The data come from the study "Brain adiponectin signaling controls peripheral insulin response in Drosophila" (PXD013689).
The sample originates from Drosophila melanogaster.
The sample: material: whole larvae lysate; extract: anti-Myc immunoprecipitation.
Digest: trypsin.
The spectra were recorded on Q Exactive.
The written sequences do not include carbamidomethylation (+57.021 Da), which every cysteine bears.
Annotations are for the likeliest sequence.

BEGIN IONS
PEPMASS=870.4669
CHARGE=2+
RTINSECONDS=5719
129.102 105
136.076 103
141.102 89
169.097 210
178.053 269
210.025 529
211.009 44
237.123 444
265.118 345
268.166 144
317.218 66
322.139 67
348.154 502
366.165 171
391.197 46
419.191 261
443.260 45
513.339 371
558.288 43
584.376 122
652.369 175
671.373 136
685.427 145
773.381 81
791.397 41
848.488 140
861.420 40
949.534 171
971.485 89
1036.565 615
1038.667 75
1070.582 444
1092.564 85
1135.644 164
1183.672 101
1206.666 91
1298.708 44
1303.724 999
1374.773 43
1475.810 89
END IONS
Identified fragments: y3 = 317.218 | y5 = 513.339 | y6 = 584.376 | y7 = 685.427 | y8 = 848.488 | y9 = 949.534 | y10 = 1036.565 | y11 = 1135.644 | y12 = 1206.666 | y13 = 1303.724 | y13++ = 652.369 | y14 = 1374.773 | y15 = 1475.810 | b2 = 265.118 | b3 = 366.165 | b8 = 791.397 | y1-H2O = 129.102 | b3-H2O = 348.154 | b4-H2O = 419.191 | b8-H2O = 773.381 | a2 = 237.123 | int(AP-CO) = 141.102 | int(AP) = 169.097 | int(PAV) = 268.166 | Imm-Y = 136.076
Sequence: TYTAPAVSTYTAPVVAK, very high
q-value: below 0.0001
Source protein: RE22786p (Dmel\CG32603, Q8IR57)
Organism: Drosophila melanogaster
Probably mixed in: KGEKDIPGLTDTTIPR, charge 2, m/z 870.98; its peaks: b4 = 443.260 | b5 = 558.288 | b6 = 671.373 | y10 = 1070.582 | y11 = 1183.672